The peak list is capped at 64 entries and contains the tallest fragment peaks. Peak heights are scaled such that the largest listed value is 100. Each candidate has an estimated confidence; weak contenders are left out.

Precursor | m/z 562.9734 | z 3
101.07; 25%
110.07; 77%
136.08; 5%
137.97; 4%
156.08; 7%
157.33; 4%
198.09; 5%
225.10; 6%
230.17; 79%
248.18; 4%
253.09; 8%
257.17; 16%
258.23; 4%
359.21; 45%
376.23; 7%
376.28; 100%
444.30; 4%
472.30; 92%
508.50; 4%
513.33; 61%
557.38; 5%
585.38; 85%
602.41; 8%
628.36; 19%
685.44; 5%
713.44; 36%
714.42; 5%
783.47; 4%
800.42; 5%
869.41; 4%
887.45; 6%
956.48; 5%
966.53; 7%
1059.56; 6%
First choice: [+229.1629]-ELLQSSGDN[+0.9840]HK[+229.1629] - confident
Error: -0.4 ppm | Bond coverage: 8 of 10 | Organism: Homo sapiens | Neutral mass: 1685.898 Da
Assignments: 101.07 [Q immonium], 110.07 [H immonium], 225.10 [int(N[+0.9840]H-28)], 230.17 [tag ion], 253.09 [int(N[+0.9840]H)], 257.17 [y2(2+)], 359.21 [b1], 376.28 [y1], 444.30 [a2], 472.30 [b2], 513.33 [y2], 557.38 [a3], 585.38 [b3], 628.36 [y3], 685.44 [a4], 713.44 [b4], 887.45 [y6], 1059.56 [b8]

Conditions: The biological material was derived from Homo sapiens. Lysate mix (HEK293, K-562, placenta, HepG2) incubated with kinobeads and inhibitor dose series (30 uM start, 5-fold dilution); TMT labelled, no offline fractionation, Orbitrap LC-MS/MS. Experimental condition: material: lysate mix of HEK293, K-562, HepG2 cells and placenta; method: kinobeads pull-down, TMT labelled. The enzyme used for digestion was trypsin.